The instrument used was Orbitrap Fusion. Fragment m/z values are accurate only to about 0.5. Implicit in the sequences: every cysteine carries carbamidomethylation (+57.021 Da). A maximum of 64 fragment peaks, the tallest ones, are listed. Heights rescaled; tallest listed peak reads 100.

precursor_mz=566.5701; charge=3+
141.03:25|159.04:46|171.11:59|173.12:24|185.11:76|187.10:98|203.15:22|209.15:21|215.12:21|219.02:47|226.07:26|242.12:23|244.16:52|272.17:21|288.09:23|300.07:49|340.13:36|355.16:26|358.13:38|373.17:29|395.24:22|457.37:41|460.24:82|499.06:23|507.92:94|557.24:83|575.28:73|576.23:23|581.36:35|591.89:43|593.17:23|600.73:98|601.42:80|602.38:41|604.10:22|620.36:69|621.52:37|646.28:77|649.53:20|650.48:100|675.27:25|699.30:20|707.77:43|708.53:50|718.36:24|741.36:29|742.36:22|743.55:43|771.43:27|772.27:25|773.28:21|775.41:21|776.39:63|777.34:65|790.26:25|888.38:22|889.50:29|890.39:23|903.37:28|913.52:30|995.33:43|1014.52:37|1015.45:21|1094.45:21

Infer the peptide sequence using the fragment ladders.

The precursor m/z of 566.5701 at charge 3+ translates to a neutral mass of 1696.688 Da.

y ions in order from the C-terminus, measured from water plus a proton (19.018):
y(n) 185.11: +166.09 = an open gap
y(n) 272.17: +87.06 = S
y(n) 373.17: +101.00 = T
y(n) 460.24: +87.07 = S
y(n) 575.28: +115.04 = D
y(n) 646.28: +71.00 = A
y(n) 777.34: +131.06 = M
y(n) 995.33: +217.99 = possibly A + F, or A + M(+15.99), or M + S
y(n) 1094.45: +99.12 = V
The gap from the last y ion to the whole peptide (MH+) is 603.25, which corresponds to an open gap

b series, N-terminal end first, starting from the mass of a proton (1.007):
b(n) 604.10: +603.09 = an open gap
b(n) 790.26: +186.16 = possibly W, or A + D, or E + G, or S + V

Joining the ladders at b 790.26 and y 995.33: 86.89 = S
Joining the ladders at b 790.26 and y 777.34: 131.10 = M

Reading, N- to C-terminus: [603.09 Da]VSMMADSTS[166.09 Da] (unresolved stretches are given as masses).

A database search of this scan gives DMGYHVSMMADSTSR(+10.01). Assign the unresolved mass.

DMGYH accounts for the 603.09 gap (calc. 603.211).
R(+10.01) accounts for the 166.09 gap (calc. 166.109).
The peptide's calculated mass is 1696.688 Da.

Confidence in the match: high, 99%
Interpreted peaks: 185.11: y1, 187.10: y3^2, 219.02: a2, 272.17: y2, 288.09: y5^2, 355.16: y3-H2O, 373.17: y3, 460.24: y4, 575.28: y5, 604.10: b5, 646.28: y6, 675.27: a6, 777.34: y7, 790.26: b7, 903.37: b8-H2O, 995.33: y9, 1094.45: y10